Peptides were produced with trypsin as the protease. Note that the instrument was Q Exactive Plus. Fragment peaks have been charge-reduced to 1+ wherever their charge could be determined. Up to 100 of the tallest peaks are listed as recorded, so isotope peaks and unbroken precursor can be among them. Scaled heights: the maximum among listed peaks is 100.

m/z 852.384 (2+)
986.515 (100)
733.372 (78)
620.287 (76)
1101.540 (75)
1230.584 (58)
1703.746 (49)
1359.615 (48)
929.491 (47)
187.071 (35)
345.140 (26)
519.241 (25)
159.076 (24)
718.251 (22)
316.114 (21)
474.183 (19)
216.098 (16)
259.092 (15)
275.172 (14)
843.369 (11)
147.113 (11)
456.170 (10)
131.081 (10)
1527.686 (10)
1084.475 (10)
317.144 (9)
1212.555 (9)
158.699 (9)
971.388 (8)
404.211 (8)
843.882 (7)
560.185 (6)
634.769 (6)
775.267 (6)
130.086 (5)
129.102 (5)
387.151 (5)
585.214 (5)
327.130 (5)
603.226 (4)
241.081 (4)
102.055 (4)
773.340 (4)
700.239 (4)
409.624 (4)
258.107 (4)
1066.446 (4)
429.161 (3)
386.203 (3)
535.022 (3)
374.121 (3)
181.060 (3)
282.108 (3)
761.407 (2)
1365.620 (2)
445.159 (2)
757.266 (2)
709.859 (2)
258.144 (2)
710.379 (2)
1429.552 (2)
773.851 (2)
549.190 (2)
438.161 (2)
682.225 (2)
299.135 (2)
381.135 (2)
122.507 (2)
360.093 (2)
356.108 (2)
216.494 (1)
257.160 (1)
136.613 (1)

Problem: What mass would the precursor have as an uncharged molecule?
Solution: The value is 1702.753 Da, the product of (m/z − 1.00728) and 2.

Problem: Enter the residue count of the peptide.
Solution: Its length is 16 residues.

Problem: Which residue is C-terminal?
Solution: K, lysine.

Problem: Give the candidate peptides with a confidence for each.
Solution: SAGEEEDGPVLTDEQK
Estimated probability: 99%

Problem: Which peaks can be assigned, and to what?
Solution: 102.055 [imm E] | 129.102 [y1-H2O] | 130.086 [y1-NH3] | 131.081 [a2] | 147.113 [y1] | 159.076 [b2] | 187.071 [internal-GE] | 216.098 [b3] | 241.081 [internal-EE-H2O] | 257.160 [y2-H2O] | 258.107 [internal-EQ] | 258.144 [y2-NH3] | 259.092 [internal-EE] | 275.172 [y2] | 316.114 [internal-GEE] | 317.144 [a4] | 327.130 [b4-H2O] | 345.140 [b4] | 356.108 [internal-EED-H2O] | 374.121 [internal-EED] | 386.203 [y3-H2O] | 387.151 [internal-AGEE] | 404.211 [y3] | 445.159 [internal-GEEE] | 456.170 [b5-H2O] | 474.183 [b5] | 519.241 [y4] | 585.214 [b6-H2O] | 603.226 [b6] | 620.287 [y5] | 700.239 [b7-H2O] | 718.251 [b7] | 733.372 [y6] | 757.266 [b8-H2O] | 773.340 [y14++] | 775.267 [b8] | 843.369 [precursor-H2O++] | 929.491 [y8] | 971.388 [b10] | 986.515 [y9] | 1084.475 [b11] | 1101.540 [y10] | 1230.584 [y11] | 1359.615 [y12] | 1527.686 [y14-H2O]

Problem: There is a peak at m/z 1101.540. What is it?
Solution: The peak at m/z 1101.540 is y10: the last 10 residues (DGPVLTDEQK), charge 1+.

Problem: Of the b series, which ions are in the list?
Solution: b2, b3, b4, b5, b6, b7, b8, b10 and b11.